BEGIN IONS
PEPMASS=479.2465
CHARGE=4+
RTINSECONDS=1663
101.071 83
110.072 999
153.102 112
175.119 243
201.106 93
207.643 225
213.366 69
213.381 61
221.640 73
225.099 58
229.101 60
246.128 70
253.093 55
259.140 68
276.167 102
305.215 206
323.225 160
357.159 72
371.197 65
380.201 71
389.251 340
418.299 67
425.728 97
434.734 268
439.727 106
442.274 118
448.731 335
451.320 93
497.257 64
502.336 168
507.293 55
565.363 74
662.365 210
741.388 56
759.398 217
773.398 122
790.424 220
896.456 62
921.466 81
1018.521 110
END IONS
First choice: [TMTpro]-HTTDHPMQC[Carbamidomethyl]ILTR
Match confidence: 99%
Other contenders: none found
Elemental formula: C74[13C]7H133N23[15N]2O24S2
Error: -0.2 ppm
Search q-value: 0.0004
Precursor neutral mass: 1912.957 Da
Matched peaks: 110.072: imm H, 389.251: y(3), 448.731: b(5)^2+, 175.119: y(1), 790.424: y(6), 759.398: b(4), 662.365: y(5), 305.215: intact tag, 502.336: y(4), 773.398: y(6)-17, 442.274: b(1), 1018.521: y(8), 439.727: b(5)-18^2+, 276.167: y(2), 201.106: internal PM-28, 101.071: imm Q, 921.466: y(7), 221.640: b(1)^2+, 357.159: internal PMQ, 380.201: b(4)^2+, 259.140: y(2)-17, 371.197: b(4)-18^2+, 497.257: b(6)^2+, 896.456: b(5), 229.101: internal PM, 225.099: internal DH-28, 741.388: b(4)-18, 253.093: internal DH

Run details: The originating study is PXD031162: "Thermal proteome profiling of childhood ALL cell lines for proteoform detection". The sample was obtained from Homo sapiens. The protease here was trypsin. These are HCD spectra acquired on Q Exactive HF.